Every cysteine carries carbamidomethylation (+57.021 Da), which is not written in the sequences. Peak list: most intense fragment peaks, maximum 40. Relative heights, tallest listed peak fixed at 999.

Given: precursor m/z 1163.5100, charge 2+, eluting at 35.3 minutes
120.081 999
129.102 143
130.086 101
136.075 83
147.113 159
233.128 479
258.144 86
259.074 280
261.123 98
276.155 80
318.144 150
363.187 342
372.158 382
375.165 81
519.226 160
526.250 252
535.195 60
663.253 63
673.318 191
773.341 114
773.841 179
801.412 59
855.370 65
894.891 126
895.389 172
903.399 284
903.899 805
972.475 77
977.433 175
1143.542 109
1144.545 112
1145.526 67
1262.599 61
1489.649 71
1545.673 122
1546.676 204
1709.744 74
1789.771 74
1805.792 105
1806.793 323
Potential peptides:
#1 CVLFPYGGCQGN[+0.9840]GNKFYSEK [60%]
#2 CVLFPYGGCQ[+0.9840]GNGNKFYSEK [25%]
These differ only in where the modification sits.
Protein: Protein AMBP (AMBP, P02760) | Position in protein: 312-331 | Protein's organism: Homo sapiens | Measured neutral mass: 2325.005 Da
Peak labels (best match):
* 147.113 = y1
* 276.155 = y2
* 363.187 = y3
* 526.250 = y4
* 673.318 = y5
* 801.412 = y6
* 972.475 = y8
* 1144.545 = y10
* 1489.649 = y13
* 1546.676 = y14
* 773.841 = y14^2
* 1709.744 = y15
* 855.370 = y15^2
* 1806.793 = y16
* 903.899 = y16^2
* 977.433 = y17^2
* 129.102 = y1-H2O
* 130.086 = y1-NH3
* 258.144 = y2-H2O
* 1789.771 = y16-NH3
* 894.891 = y16-H2O^2
* 895.389 = y16-NH3^2
* 233.128 = internal-PY-CO
* 261.123 = internal-PY
* 318.144 = internal-PYG
* 120.081 = imm F
* 136.075 = imm Y

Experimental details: The material is from Homo sapiens. Ion dissociation was performed by HCD.